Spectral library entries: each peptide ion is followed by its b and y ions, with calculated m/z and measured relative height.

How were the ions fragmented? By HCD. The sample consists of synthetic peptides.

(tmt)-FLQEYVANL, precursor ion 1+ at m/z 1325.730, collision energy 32
377.239[42] b_1
490.323[40] b_2
618.381[51] b_3
747.424[98] b_4
910.487[100] b_5
1009.556[62] b_6
1080.593[32] b_7
1194.636[14] b_8

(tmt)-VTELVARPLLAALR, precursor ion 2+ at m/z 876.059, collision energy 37
175.119[100] y_1
288.203[34] y_2
329.239[40] b_1
430.277[15] y_4
559.329[33] b_3
596.898[24] y_11++
661.424[8] b_10++
672.413[22] b_4
696.942[6] b_11++
732.461[20] b_12++
753.498[29] y_7
771.481[16] b_5
789.003[25] b_13++
842.518[11] b_6
998.620[5] b_7

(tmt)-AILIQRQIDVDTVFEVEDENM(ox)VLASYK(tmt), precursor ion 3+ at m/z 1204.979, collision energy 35
301.207[26] b_1
376.276[58] y_1
414.291[21] b_2
462.813[10] b_6++
526.843[7] b_7++
527.375[24] b_3
539.339[43] y_2
583.385[10] b_8++
626.371[85] y_3
640.460[16] b_4
640.898[64] b_9++
690.432[10] b_10++
697.408[100] y_4
747.946[92] b_11++
768.518[9] b_5
798.470[38] b_12++
810.492[89] y_5
848.004[45] b_13++
909.561[39] y_6
921.538[40] b_14++
924.619[5] b_6
986.059[87] b_15++
1035.594[27] b_16++
1056.596[4] y_7
1100.115[19] b_17++
1157.628[32] b_18++
1165.762[6] b_8
1170.639[10] y_8
1222.150[14] b_19++
1279.171[18] b_20++
1280.789[24] b_9
1299.682[10] y_9
1352.689[8] b_21++
1379.857[5] b_10
1414.708[5] y_10
1494.884[14] b_11
1695.000[5] b_13

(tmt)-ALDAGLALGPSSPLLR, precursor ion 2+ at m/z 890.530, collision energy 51
175.119[72] y_1
288.203[8] y_2
301.207[87] b_1
401.287[2] y_3
414.291[24] b_2
498.340[14] y_4
529.318[100] b_3
585.372[4] y_5
600.355[26] b_4
657.377[79] b_5
672.404[1] y_6
769.457[5] y_7
770.461[33] b_6
826.478[3] y_8
841.498[20] b_7
954.582[3] b_8
1010.599[1] y_10
1011.604[2] b_9
1251.742[2] y_13

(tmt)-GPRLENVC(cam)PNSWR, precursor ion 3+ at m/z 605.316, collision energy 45
175.119[100] y_1
270.676[20] b_3++
287.192[28] b_1
330.167[4] y_5++
361.198[11] y_2
384.244[3] b_2
391.740[22] b_5++
448.230[12] y_3
448.761[49] b_6++
498.295[22] b_7++
540.346[2] b_3
562.273[12] y_4
578.311[23] b_8++
626.837[3] b_9++
659.326[58] y_5
683.859[10] b_10++
782.472[6] b_5
819.357[26] y_6
896.515[20] b_6
918.425[13] y_7
995.584[5] b_7
1032.468[13] y_8
1155.614[2] b_8
1161.511[8] y_9
1274.595[7] y_10

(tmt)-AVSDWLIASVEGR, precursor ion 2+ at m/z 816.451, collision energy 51
175.119[24] y_1
232.140[32] y_2
301.207[51] b_1
361.183[3] y_3
400.276[18] b_2
487.308[9] b_3
547.283[3] y_5
602.335[100] b_4
618.321[4] y_6
731.405[2] y_7
788.414[25] b_5
844.489[1] y_8
901.498[9] b_6
1014.582[1] b_7
1030.568[4] y_9

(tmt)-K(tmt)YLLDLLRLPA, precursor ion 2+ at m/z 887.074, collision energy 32
187.108[17] y_2
300.192[4] y_3
456.293[4] y_4
546.347[14] b_5++
569.377[5] y_5
587.428[19] b_1
602.889[12] b_6++
659.431[12] b_7++
682.461[96] y_6
737.482[100] b_8++
750.491[10] b_2
794.024[49] b_9++
797.488[9] y_7
842.550[6] b_10++
863.576[7] b_3
910.572[7] y_8
976.660[7] b_4
1023.656[6] y_9
1091.687[75] b_5
1186.719[17] y_10
1204.771[4] b_6
1317.855[6] b_7

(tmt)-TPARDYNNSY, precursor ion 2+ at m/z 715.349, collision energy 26
182.081[4] y_1
269.113[9] y_2
331.218[67] b_1
383.156[2] y_3
385.722[37] b_5++
467.253[4] b_6++
499.308[5] b_3
524.275[10] b_7++
581.296[30] b_8++
624.812[60] b_9++
655.409[2] b_4
660.262[9] y_5
770.436[21] b_5
933.499[5] b_6
1047.542[4] b_7
1099.480[100] y_9
1161.585[4] b_8

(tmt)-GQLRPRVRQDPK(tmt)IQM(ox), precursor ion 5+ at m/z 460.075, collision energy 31
166.053[30] y_1
287.192[2] b_1
294.112[4] y_2
313.201[2] b_6+++
342.721[8] b_4++
398.258[16] b_8+++
415.250[7] b_2
431.257[4] y_5++
440.944[6] b_9+++
453.925[2] y_9+++
469.298[46] b_6++
479.286[100] b_10+++
505.959[2] y_10+++
511.637[3] b_11+++
518.833[2] b_7++
528.334[2] b_3
781.488[2] b_5
861.507[3] y_5

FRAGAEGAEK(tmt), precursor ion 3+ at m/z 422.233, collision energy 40
304.177[10] b_2
375.214[3] b_3
376.276[100] y_1
432.235[14] b_4
503.272[25] b_5
505.318[57] y_2
576.355[6] y_3
632.315[18] b_6
633.377[3] y_4
689.337[29] b_7
760.374[2] b_8

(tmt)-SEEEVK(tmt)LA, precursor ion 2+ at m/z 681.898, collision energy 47
317.202[24] b_1
446.245[35] b_2
560.397[23] y_3
575.287[46] b_3
580.832[9] b_6++
659.465[10] y_4
704.330[100] b_4
788.508[5] y_5
803.398[31] b_5

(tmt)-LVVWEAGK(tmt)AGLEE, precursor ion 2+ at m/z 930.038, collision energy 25
343.254[41] b_1
442.323[56] b_2
518.246[5] y_5
541.391[59] b_3
671.418[28] b_8++
706.937[45] b_9++
727.470[22] b_4
735.448[12] b_10++
791.990[44] b_11++
856.513[100] b_5
875.504[6] y_6
927.550[17] b_6
932.525[16] y_7
984.572[4] b_7
1003.562[24] y_8
1132.605[16] y_9
1318.684[16] y_10
1417.752[8] y_11
1516.821[5] y_12

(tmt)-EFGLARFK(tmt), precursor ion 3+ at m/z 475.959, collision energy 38
340.226[17] y_3++
359.213[36] b_1
375.745[4] y_4++
376.276[77] y_1
432.287[2] y_5++
452.266[29] b_6++
460.798[9] y_6++
506.281[20] b_2
523.344[89] y_2
534.332[52] y_7++
563.303[100] b_3
676.387[52] b_4
679.445[2] y_3
747.424[18] b_5
1067.656[2] y_7

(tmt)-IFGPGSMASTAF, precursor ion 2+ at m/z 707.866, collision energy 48
166.086[25] y_1
237.123[8] y_2
343.254[60] b_1
490.323[40] b_2
547.344[100] b_3
644.397[3] b_4
701.418[47] b_5
788.450[79] b_6
919.491[8] b_7
990.528[2] b_8